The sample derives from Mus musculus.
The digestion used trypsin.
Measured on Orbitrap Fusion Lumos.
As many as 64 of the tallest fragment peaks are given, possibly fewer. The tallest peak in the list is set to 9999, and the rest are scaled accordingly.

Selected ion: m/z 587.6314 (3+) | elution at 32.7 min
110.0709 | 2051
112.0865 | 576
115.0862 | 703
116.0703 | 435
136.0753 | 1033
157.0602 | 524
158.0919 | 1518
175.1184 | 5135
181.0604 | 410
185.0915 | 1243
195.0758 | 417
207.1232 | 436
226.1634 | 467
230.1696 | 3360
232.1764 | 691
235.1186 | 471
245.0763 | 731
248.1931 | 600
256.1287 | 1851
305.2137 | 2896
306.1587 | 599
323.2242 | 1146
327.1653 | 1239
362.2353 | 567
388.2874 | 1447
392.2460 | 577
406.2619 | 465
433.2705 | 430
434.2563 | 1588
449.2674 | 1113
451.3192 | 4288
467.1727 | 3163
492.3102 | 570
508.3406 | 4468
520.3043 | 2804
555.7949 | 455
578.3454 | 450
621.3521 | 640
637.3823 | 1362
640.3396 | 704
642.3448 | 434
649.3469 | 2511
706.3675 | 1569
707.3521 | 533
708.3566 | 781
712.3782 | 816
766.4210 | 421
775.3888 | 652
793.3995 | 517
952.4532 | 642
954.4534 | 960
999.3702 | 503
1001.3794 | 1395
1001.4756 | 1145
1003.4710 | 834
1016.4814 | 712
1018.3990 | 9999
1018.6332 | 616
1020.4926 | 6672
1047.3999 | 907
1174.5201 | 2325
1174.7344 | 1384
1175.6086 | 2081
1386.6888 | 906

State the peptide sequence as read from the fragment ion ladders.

Precursor at m/z 587.6314 and 3+, hence neutral mass 1759.872 Da.

In the y series, reading runs from the C-terminus and begins at water plus a proton (19.018):
y1 451.3192: +432.3014 = K(+304.21)
y2 508.3406: +57.0214 = G
y3 637.3823: +129.0417 = E
y4 766.4210: +129.0387 = E
Intact peptide (MH+) less the final y ion: 994.46 = an unread stretch

With a proton (1.007) as the starting point, the b ladder from the N-terminus reads:
b1 362.2353: +361.2280 = G with the terminal +304.21
b2 449.2674: +87.0321 = S
b3 520.3043: +71.0369 = A
b4 649.3469: +129.0426 = E
b5 706.3675: +57.0206 = G
b6 793.3995: +87.0320 = S

From b 793.3995, y 766.4210 and the neutral mass: 202.07 = a gap that may be A + M, or D + S (this step gives no order)

Putting the steps together: [TMTpro]-GSAEGS[202.07 Da]EEGK[TMTpro]. This is not a full sequence.

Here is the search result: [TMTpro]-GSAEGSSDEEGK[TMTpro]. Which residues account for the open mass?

SD accounts for the 202.07 gap (calc. 202.059).
Whole peptide: calculated 1759.872 Da, measured 1759.872.

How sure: 0.99
Fragment annotation:
* 508.3406 = y2
* 451.3192 = y1
* 305.2137 = tag ion
* 520.3043 = b3
* 649.3469 = b4
* 706.3675 = b5
* 637.3823 = y3
* 449.2674 = b2
* 775.3888 = b6-H2O
* 621.3521 = a4
* 492.3102 = a3
* 362.2353 = b1
* 793.3995 = b6
* 226.1634 = y1++
* 766.4210 = y4